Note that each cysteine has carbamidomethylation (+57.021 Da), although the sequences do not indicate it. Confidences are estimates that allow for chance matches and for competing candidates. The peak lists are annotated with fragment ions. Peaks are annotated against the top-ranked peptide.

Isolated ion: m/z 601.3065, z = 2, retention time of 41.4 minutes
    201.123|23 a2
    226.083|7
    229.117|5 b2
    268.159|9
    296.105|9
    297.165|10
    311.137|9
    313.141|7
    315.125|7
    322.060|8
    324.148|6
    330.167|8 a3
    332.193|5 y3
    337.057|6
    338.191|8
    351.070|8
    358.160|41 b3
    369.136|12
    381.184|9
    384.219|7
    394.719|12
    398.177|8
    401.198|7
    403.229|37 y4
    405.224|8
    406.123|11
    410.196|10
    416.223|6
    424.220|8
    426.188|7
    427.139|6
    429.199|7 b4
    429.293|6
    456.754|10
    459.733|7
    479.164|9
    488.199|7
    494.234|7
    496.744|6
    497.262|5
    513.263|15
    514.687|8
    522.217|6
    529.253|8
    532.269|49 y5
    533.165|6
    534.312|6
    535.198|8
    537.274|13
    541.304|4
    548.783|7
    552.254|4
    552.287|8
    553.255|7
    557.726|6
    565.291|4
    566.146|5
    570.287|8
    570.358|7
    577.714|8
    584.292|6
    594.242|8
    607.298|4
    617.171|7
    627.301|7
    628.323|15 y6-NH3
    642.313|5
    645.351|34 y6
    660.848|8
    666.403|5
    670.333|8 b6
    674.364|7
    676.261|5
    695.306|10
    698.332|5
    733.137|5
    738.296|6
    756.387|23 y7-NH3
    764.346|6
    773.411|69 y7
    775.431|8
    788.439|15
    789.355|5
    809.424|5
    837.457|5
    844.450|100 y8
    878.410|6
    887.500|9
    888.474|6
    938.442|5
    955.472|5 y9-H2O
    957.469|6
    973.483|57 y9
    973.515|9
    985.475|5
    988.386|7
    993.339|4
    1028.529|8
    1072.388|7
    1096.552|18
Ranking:
1. DLEAQIEAANK [0.99]
Modified residues: none
Chemical formula: C50H84N14O20
Monoisotopic mass: 1200.5986 Da
Error: -0.2 ppm
Matched intensity: 44%
Backbone bonds with an ion: 7 of 10
From protein: Myosin-10 (MYH10, Q27991)
Location: 1628-1638
Species: Bos taurus
Order not fixed by the main ion series: D1-L2, A9-K11

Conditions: Species of origin: Bos taurus. Proteins were digested with trypsin. Analysis was carried out on timsTOF Pro.